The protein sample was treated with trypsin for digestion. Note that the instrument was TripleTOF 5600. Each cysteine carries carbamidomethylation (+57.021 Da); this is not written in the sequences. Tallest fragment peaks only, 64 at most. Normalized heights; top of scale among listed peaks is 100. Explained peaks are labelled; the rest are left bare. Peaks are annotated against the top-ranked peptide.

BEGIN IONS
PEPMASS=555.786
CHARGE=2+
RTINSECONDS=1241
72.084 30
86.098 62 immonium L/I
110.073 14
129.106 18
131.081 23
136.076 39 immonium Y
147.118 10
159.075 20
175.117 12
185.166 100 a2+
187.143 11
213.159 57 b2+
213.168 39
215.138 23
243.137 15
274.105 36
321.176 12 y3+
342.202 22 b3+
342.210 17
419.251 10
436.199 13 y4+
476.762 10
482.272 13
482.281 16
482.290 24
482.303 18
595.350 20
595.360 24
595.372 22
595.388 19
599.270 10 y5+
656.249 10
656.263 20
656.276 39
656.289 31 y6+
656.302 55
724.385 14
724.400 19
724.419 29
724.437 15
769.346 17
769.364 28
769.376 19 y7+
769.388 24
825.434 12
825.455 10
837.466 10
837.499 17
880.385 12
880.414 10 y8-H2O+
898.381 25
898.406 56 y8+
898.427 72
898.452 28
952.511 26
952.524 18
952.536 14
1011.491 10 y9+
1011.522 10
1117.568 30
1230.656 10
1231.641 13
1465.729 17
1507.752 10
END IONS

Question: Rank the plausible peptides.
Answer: VLEIGYDSSK
How sure: 99%
Close rivals: none

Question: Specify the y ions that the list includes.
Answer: y3, y4, y5, y6, y7, y8 and y9.